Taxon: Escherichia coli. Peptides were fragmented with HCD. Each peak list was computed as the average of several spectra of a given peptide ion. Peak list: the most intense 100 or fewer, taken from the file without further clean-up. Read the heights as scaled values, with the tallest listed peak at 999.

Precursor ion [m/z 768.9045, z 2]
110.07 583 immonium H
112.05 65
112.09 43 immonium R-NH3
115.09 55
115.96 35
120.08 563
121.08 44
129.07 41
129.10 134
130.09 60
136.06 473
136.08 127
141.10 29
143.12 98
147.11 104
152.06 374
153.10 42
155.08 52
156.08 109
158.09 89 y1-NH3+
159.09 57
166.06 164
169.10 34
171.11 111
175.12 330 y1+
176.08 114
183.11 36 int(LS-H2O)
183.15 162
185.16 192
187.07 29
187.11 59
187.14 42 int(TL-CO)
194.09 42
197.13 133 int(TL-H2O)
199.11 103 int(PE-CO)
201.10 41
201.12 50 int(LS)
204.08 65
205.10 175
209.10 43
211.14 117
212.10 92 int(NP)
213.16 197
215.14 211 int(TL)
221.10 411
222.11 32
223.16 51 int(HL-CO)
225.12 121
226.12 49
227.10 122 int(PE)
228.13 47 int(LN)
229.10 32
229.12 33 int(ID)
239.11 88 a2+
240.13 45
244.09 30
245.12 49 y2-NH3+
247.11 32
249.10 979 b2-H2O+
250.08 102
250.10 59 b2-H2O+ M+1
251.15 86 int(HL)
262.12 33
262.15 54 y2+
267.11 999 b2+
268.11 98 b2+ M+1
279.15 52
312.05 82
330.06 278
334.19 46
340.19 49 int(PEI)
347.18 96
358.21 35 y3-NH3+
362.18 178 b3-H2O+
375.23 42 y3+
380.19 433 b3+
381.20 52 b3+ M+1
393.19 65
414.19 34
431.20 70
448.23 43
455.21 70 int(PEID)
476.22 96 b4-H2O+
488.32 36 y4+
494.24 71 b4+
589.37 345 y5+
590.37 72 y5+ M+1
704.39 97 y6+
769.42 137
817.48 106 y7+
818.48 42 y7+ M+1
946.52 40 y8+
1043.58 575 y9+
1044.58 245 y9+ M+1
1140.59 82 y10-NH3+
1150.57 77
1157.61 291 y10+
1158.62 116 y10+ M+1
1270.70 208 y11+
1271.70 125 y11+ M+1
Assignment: EHLNPEIDTLLSR
How sure: 99%
PTMs: none | Formula: C66H109N19O23 | Calculated monoisotopic mass: 1535.7944 Da | Matched intensity: 57% | Bonds covered: 11 of 12